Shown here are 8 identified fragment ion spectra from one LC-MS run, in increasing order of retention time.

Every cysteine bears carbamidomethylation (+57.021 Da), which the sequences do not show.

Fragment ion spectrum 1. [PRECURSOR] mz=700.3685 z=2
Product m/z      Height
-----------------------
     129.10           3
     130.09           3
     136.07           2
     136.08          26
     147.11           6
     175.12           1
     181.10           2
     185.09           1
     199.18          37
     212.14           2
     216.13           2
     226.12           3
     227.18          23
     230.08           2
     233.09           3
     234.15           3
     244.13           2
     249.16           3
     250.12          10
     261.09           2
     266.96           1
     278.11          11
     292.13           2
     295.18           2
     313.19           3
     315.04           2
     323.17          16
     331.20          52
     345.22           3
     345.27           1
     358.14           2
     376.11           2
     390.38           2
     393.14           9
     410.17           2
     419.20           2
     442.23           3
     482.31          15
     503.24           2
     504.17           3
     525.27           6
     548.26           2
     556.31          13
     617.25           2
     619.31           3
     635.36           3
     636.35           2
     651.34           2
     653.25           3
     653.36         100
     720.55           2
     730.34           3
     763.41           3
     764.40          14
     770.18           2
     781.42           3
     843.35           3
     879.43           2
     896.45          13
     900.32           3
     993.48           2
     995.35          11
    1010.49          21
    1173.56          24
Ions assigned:
- y1-H2O, 129.10
- y1-NH3, 130.09
- immonium Y, 136.08
- y1, 147.11
- int PS, 185.09
- a2, 199.18
- y2-H2O, 216.13
- int QP, 226.12
- b2, 227.18
- int ND, 230.08
- y2, 234.15
- int YN-CO, 250.12
- int YN, 278.11
- y3-H2O, 313.19
- int QPP, 323.17
- y3, 331.20
- int NDQ, 358.14
- int YND, 393.14
- y4-NH3, 442.23
- y5, 556.31
- b5, 619.31
- y6-H2O, 635.36
- y6, 653.36
- b6-NH3, 730.34
- y7-H2O, 763.41
- y7-NH3, 764.40
- y7, 781.42
- y8-NH3, 879.43
- y8, 896.45
- y9, 1010.49
- y10, 1173.56
Plausible peptides:
- LLYNDQPPQPSK [99%]

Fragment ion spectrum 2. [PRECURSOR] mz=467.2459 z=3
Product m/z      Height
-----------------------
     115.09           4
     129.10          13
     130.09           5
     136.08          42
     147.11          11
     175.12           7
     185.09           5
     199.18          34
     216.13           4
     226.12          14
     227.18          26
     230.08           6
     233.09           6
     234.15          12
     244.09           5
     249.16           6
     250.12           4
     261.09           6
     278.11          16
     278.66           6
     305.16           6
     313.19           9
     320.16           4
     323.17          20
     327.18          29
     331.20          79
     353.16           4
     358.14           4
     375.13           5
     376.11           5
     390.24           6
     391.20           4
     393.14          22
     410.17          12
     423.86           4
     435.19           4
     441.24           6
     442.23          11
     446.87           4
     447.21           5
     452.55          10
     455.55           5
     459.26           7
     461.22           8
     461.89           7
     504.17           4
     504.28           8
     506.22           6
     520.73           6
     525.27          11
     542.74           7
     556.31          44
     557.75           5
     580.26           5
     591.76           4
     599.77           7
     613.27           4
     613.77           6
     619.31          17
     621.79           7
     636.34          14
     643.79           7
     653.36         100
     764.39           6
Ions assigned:
- y1-H2O, 129.10
- y1-NH3, 130.09
- immonium Y, 136.08
- y1, 147.11
- int PS, 185.09
- a2, 199.18
- y2-H2O, 216.13
- int QP, 226.12
- b2, 227.18
- int ND, 230.08
- y2, 234.15
- int DQ, 244.09
- int YN-CO, 250.12
- int YN, 278.11
- y5^2, 278.66
- y3-H2O, 313.19
- int QPP, 323.17
- y6^2, 327.18
- y3, 331.20
- int NDQ, 358.14
- b3, 390.24
- int LYN, 391.20
- int YND, 393.14
- y4-H2O, 441.24
- y4-NH3, 442.23
- b4, 504.28
- int LYND, 506.22
- y5, 556.31
- b5, 619.31
- y6-NH3, 636.34
- y6, 653.36
- y7-NH3, 764.39
Plausible peptides:
- LLYNDQPPQPSK [99%]

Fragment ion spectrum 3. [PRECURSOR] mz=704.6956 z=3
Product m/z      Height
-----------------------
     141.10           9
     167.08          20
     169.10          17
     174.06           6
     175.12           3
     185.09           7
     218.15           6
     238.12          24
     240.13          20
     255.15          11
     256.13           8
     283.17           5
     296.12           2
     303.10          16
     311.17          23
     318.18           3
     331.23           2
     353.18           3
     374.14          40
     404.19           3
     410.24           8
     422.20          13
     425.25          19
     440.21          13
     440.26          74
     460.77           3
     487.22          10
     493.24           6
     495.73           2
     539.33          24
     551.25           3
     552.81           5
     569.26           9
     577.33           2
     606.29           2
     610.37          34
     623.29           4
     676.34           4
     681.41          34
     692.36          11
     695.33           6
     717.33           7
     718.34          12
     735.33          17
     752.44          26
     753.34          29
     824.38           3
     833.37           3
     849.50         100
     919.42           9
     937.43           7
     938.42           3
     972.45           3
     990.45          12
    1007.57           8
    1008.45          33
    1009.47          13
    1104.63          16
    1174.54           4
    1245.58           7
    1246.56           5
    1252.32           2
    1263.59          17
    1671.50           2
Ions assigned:
- int AP-CO, 141.10
- b2-H2O, 167.08
- int AP, 169.10
- y1, 175.12
- b2, 185.09
- int GPT-H2O, 238.12
- int APA, 240.13
- y2-NH3, 255.15
- int GPT, 256.13
- int APAA, 311.17
- int GPTP, 353.18
- int PAAAV, 410.24
- b5-H2O, 422.20
- y9^2, 425.25
- b5, 440.21
- y4, 440.26
- y10^2, 460.77
- y5, 539.33
- y12^2, 552.81
- int PSEPSA, 569.26
- b7-H2O, 606.29
- y6, 610.37
- y7, 681.41
- b8-H2O, 735.33
- y8, 752.44
- b8, 753.34
- y9, 849.50
- b10-H2O, 919.42
- b10, 937.43
- b11-H2O, 990.45
- y11, 1007.57
- b11, 1008.45
- y12, 1104.63
- b13-H2O, 1174.54
- b14-H2O, 1245.58
- b14, 1263.59
Plausible peptides:
- PSGPTPSEPSAPSAPAAAVPAPR [99%]

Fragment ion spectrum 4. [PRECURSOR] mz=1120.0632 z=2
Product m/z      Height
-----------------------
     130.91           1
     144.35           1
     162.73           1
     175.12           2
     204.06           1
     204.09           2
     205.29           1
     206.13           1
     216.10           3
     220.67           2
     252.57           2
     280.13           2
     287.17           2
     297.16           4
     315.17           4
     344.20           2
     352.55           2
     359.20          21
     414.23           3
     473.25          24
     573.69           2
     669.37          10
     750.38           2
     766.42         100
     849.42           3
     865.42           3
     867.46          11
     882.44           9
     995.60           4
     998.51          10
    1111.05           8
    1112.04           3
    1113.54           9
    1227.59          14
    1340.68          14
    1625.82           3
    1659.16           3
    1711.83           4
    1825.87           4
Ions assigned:
- y1, 175.12
- b2, 216.10
- a3, 287.17
- b3-H2O, 297.16
- b3, 315.17
- y3, 359.20
- b4, 414.23
- y4, 473.25
- y6, 669.37
- y7, 766.42
- y8, 867.46
- b9-NH3, 882.44
- y9, 998.51
- parent-H2O^2, 1111.05
- y10, 1113.54
- y11, 1227.59
- y12, 1340.68
- y16, 1711.83
- y17, 1825.87
Plausible peptides:
- QSVVNSGNLLNDMTPPVNPSR [99%]

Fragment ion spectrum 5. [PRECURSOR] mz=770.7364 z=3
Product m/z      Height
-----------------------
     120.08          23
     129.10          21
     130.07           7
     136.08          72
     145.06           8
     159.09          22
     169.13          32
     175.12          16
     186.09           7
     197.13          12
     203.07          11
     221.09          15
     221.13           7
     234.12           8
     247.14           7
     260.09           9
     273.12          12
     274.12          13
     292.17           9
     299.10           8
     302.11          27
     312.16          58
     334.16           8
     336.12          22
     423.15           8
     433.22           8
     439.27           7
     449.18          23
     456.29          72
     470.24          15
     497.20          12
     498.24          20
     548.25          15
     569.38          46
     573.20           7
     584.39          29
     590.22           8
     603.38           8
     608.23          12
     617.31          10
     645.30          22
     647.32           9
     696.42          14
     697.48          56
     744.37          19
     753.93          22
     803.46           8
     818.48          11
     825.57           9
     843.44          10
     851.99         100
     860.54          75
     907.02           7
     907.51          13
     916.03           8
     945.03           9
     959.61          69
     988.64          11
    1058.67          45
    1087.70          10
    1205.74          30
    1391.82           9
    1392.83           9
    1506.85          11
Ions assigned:
- immonium F, 120.08
- immonium Y, 136.08
- int SG, 145.06
- immonium W, 159.09
- int PV-CO, 169.13
- y1, 175.12
- int GQ, 186.09
- int PV, 197.13
- int DS, 203.07
- b2, 221.09
- int FV, 247.14
- int GDS, 260.09
- int SGQ, 273.12
- int DW-CO, 274.12
- int YK, 292.17
- int DW, 302.11
- int PVD, 312.16
- int WF, 334.16
- b3, 336.12
- int WFV, 433.22
- y4-NH3, 439.27
- int DWF, 449.18
- y4, 456.29
- int PVDW, 498.24
- int VDWF, 548.25
- y5, 569.38
- b6-H2O, 590.22
- y10^2, 603.38
- b6, 608.23
- int PVDWF, 645.30
- y11^2, 696.42
- y6, 697.48
- int PVDWFV, 744.37
- y12^2, 753.93
- y13^2, 803.46
- y14^2, 851.99
- y7, 860.54
- y15-H2O^2, 907.02
- y15-NH3^2, 907.51
- y8, 959.61
- y9, 1058.67
- y10, 1205.74
- y11, 1391.82
- y11 13C, 1392.83
- y12, 1506.85
Plausible peptides:
- YGDSGQPVDWFVVYKLPALR [99%]

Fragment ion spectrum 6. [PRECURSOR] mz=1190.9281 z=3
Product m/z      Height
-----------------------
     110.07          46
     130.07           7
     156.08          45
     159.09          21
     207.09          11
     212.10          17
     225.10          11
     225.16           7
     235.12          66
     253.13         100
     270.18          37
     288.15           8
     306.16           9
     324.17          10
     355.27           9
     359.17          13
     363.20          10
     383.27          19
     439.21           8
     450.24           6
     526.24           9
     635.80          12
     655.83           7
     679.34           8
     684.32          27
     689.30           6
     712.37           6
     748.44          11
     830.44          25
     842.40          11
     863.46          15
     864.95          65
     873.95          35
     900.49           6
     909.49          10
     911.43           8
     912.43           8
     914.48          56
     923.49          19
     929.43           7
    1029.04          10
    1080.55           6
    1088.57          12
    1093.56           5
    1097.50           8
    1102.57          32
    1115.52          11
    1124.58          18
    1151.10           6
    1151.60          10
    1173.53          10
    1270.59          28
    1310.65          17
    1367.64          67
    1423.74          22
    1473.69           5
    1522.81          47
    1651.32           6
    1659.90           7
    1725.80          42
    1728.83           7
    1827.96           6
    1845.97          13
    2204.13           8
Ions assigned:
- immonium H, 110.07
- y1, 156.08
- immonium W, 159.09
- int HS-H2O, 207.09
- int PN, 212.10
- int HS, 225.10
- y2-H2O, 235.12
- y2, 253.13
- b3, 270.18
- int VHS-H2O, 306.16
- int VHS, 324.17
- a4, 355.27
- int PNF, 359.17
- int PPPA, 363.20
- b4, 383.27
- y3, 439.21
- int PPPAS, 450.24
- y4, 526.24
- y12^2, 635.80
- b12^2, 655.83
- y13^2, 684.32
- y5, 689.30
- b13^2, 712.37
- b7, 748.44
- b15^2, 830.44
- b8, 863.46
- b16-H2O^2, 864.95
- b16^2, 873.95
- b17-H2O^2, 914.48
- b17^2, 923.49
- b19^2, 1029.04
- b20-H2O^2, 1093.56
- b20^2, 1102.57
- b11, 1124.58
- b21^2, 1151.10
- b21^2 13C, 1151.60
- y11, 1173.53
- y12, 1270.59
- b12, 1310.65
- y13, 1367.64
- b13, 1423.74
- b14, 1522.81
- y16, 1725.80
- b17-H2O, 1827.96
- b17, 1845.97
- b20, 2204.13
Plausible peptides:
- GVLLLDHDGGFWLVHSVPNFPPPASSAAYSWPH [99%]

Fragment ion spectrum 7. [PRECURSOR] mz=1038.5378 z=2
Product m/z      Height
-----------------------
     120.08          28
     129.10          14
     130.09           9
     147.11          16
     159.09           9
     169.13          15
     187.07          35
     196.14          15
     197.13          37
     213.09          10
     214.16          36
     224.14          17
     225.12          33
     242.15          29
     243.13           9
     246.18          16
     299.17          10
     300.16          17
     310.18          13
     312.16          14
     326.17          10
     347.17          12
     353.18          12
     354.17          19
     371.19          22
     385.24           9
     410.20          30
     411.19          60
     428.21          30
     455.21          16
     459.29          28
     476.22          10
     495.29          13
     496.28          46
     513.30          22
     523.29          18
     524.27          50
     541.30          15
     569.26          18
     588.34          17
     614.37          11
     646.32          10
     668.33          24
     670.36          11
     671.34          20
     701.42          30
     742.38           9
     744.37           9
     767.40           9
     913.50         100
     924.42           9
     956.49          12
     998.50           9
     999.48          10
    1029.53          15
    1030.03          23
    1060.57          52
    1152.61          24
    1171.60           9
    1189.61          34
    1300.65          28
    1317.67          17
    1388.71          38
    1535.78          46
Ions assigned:
- immonium F, 120.08
- y1-H2O, 129.10
- y1-NH3, 130.09
- y1, 147.11
- int EG, 187.07
- int PD, 213.09
- a2, 214.16
- b2-H2O, 224.14
- b2-NH3, 225.12
- b2, 242.15
- int LE, 243.13
- y2, 246.18
- int LEG, 300.16
- int PDL, 326.17
- int FAQ, 347.17
- b3-H2O, 353.18
- b3-NH3, 354.17
- b3, 371.19
- b4-H2O, 410.20
- b4-NH3, 411.19
- b4, 428.21
- int PDLE, 455.21
- y4, 459.29
- int FAQE, 476.22
- a5, 513.30
- b5-H2O, 523.29
- b5-NH3, 524.27
- b5, 541.30
- int PDLEN, 569.26
- y5, 588.34
- int PDLENV, 668.33
- b6-H2O, 670.36
- b6-NH3, 671.34
- y6, 701.42
- b7-NH3, 742.38
- y8, 913.50
- b9-H2O, 998.50
- b9-NH3, 999.48
- parent-H2O^2, 1029.53
- parent-NH3^2, 1030.03
- y9, 1060.57
- y10-H2O, 1171.60
- y10, 1189.61
- y11-NH3, 1300.65
- y11, 1317.67
- y12, 1388.71
- y13, 1535.78
Plausible peptides:
- QLEGIFAQEFPDLENVVK [99%]

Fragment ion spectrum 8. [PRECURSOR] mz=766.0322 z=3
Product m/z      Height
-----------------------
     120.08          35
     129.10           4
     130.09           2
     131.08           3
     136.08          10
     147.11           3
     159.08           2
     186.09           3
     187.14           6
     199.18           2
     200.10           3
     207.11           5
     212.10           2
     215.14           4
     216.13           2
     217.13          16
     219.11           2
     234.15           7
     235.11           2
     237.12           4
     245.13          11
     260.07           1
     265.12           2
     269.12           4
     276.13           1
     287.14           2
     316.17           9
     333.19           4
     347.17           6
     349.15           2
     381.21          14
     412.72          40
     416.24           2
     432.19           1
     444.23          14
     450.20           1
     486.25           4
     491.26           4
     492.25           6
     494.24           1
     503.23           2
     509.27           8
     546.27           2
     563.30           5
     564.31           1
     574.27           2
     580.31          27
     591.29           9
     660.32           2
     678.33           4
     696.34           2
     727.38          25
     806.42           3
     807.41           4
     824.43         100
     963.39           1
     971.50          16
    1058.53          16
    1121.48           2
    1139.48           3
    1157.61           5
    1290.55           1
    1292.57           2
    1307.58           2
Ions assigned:
- immonium F, 120.08
- y1-H2O, 129.10
- y1-NH3, 130.09
- immonium Y, 136.08
- y1, 147.11
- int GQ, 186.09
- int TL-CO, 187.14
- int AQ, 200.10
- int SF-CO, 207.11
- int TL, 215.14
- y2-H2O, 216.13
- int FP-CO, 217.13
- int FA, 219.11
- y2, 234.15
- int SF, 235.11
- int TY-CO, 237.12
- int FP, 245.13
- int TY, 265.12
- int GQT-H2O, 269.12
- int QF, 276.13
- int GQT, 287.14
- int PFA, 316.17
- int FAQ, 347.17
- int YGQ, 349.15
- y3, 381.21
- y7^2, 412.72
- int PFAQ, 444.23
- int TYGQ, 450.20
- y8^2, 486.25
- y4-H2O, 491.26
- y4-NH3, 492.25
- int FAQF, 494.24
- y4, 509.27
- y5, 580.31
- int PFAQF, 591.29
- int PFAQFS, 678.33
- y6, 727.38
- y7-H2O, 806.42
- y7-NH3, 807.41
- y7, 824.43
- y8, 971.50
- y9, 1058.53
- b9-H2O, 1121.48
- b9, 1139.48
- y10, 1157.61
- b11-H2O, 1307.58
Plausible peptides:
- (+42.01)-CTYGQTLLCVSFPFAQFSK [99%]

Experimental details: The specimen is from Homo sapiens. These are HCD spectra.